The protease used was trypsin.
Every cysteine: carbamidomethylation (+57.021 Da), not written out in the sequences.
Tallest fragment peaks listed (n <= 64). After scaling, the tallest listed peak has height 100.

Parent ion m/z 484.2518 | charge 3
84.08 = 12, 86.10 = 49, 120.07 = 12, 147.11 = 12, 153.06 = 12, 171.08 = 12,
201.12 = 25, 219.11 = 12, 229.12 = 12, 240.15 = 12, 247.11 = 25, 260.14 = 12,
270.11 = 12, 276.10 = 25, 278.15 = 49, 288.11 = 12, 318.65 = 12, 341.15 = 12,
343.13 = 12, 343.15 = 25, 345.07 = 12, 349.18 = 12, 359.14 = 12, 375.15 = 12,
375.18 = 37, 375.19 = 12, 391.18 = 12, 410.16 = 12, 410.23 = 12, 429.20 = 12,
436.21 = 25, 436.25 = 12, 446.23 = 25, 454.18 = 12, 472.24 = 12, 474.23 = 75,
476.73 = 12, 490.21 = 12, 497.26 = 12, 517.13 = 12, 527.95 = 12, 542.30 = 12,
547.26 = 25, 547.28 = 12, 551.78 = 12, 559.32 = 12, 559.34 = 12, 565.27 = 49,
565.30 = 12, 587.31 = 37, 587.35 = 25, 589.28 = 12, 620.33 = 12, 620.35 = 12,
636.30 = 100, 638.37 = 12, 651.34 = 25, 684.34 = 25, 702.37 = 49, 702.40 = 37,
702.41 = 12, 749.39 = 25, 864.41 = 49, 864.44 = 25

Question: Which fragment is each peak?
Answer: 278.15 = y2, 565.27 = y5, 636.30 = y6, 318.65 = y6++, 749.39 = y7, 375.19 = y7++, 864.41 = y8, 276.10 = b3, 375.18 = b4, 474.23 = b5, 260.14 = y2-H2O, 547.26 = y5-H2O, 684.34 = b7-H2O, 84.08 = immonium K-NH3, 86.10 = immonium L/I

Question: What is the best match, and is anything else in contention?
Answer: GAM(ox)VVIDIAESAMK
Match confidence: very strong